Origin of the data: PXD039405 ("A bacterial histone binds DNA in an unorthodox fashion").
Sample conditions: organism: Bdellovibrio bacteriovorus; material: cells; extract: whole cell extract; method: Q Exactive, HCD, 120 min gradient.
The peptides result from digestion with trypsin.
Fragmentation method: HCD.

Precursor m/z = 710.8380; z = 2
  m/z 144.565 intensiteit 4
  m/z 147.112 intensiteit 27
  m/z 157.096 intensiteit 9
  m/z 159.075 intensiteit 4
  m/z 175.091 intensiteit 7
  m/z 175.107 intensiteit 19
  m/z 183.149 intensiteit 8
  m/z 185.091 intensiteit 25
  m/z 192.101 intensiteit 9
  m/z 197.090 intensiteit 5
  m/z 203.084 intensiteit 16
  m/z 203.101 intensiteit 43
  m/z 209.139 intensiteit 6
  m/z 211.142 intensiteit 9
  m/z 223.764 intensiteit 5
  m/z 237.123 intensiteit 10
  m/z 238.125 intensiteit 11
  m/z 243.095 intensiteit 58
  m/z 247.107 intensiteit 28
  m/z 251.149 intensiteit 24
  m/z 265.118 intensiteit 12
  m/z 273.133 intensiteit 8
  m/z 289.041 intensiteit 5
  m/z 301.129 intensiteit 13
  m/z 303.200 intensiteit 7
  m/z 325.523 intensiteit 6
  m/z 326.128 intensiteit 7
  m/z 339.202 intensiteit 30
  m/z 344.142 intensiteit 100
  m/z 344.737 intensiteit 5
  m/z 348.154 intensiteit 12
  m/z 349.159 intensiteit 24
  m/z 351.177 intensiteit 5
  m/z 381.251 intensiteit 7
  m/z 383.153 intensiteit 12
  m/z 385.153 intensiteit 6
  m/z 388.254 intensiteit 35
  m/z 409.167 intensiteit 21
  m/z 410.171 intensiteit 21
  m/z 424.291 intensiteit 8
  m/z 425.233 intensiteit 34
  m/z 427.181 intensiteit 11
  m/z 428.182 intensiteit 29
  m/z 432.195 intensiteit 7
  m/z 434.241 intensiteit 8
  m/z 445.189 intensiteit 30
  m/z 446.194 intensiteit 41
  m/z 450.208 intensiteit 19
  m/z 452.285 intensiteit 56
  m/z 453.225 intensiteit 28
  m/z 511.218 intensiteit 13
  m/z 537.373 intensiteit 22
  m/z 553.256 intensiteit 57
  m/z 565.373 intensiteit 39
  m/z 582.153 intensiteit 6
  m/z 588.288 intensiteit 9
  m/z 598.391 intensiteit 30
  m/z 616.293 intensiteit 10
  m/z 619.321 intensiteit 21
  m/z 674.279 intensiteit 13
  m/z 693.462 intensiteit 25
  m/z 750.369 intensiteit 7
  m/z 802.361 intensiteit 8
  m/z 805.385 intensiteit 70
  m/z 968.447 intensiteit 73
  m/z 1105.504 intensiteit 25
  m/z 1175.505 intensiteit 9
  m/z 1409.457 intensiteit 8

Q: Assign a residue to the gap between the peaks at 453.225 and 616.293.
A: It works out to 163.068, which fits tyrosine (Y) (residue mass 163.063).

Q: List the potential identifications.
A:
- MALHYGEANMGVK (99%)

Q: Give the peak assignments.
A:
- y9+, 968.447
- y8+, 805.385
- y10++, 553.256
- a4+, 425.233
- b4+, 453.225
- y1+, 147.112
- y10+, 1105.504
- y6+, 619.321
- b2+, 203.084
- b5+, 616.293
- b11+, 1175.505
- b7+, 802.361
- y4+, 434.241
- y3+, 303.200
- a2+, 175.091